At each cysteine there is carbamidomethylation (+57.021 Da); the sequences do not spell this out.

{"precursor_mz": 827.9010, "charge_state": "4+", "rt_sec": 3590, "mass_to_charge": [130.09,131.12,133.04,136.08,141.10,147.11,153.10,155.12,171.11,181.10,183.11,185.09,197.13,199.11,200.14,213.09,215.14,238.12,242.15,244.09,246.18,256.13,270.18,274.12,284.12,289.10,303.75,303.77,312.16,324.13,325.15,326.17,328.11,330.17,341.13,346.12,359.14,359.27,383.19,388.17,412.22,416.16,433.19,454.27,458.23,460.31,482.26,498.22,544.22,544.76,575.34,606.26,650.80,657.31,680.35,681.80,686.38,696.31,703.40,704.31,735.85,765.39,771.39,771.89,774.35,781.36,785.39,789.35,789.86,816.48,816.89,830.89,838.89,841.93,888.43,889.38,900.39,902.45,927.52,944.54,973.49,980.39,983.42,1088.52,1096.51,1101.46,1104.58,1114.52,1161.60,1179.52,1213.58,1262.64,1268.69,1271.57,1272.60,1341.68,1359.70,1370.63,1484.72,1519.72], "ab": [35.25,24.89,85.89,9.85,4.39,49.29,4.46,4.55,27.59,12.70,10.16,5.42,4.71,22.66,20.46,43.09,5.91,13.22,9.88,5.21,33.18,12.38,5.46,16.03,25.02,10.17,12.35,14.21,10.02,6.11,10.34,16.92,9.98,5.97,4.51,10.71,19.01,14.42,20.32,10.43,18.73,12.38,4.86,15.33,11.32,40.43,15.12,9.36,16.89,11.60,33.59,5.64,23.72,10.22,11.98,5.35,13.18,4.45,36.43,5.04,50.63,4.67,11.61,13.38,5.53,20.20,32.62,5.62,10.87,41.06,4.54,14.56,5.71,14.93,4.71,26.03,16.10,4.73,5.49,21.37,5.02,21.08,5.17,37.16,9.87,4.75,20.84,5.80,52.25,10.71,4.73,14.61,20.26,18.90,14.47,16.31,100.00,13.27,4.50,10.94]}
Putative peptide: KAPDAGGCVHADP(+15.99)DLGVLCPTGCQLQDTLVK (confidence 0.60)
Measured neutral mass: 3307.575 Da
Marked peaks: 147.11 is y1, 246.18 is y2, 359.27 is y3, 460.31 is y4, 575.34 is y5, 703.40 is y6, 816.48 is y7, 944.54 is y8, 1104.58 is y9, 1161.60 is y10, 1262.64 is y11, 1359.70 is y12, 680.35 is y12(2+), 1519.72 is y13, 200.14 is b2, 412.22 is b4, 1179.52 is b12, 704.31 is b14(2+), 789.35 is b16(2+), 838.89 is b17(2+), 130.09 is y1-NH3, 686.38 is y6-NH3, 927.52 is y8-NH3, 1341.68 is y12-H2O, 183.11 is b2-NH3, 238.12 is internal-PTG-H2O, 244.09 is internal-DAG, 256.13 is internal-PTG, 270.18 is internal-LGV, 284.12 is internal-APD, 312.16 is internal-DTL-H2O, 324.13 is internal-HAD, 330.17 is internal-DTL, 341.13 is internal-CPT-H2O, 346.12 is internal-GCQ, 359.14 is internal-CPT, 416.16 is internal-CPTG, 458.23 is internal-LQDT, 544.22 is internal-PTGCQ, 657.31 is internal-PTGCQL, 133.04 is immonium C(cam)

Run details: The sample under study is from Equus caballus. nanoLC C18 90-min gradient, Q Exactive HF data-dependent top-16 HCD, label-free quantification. Sample conditions: material: dental pulp of cheek tooth; extract: guanidine hydrochloride extract. The sample was digested using trypsin. These spectra were measured on Q Exactive HF.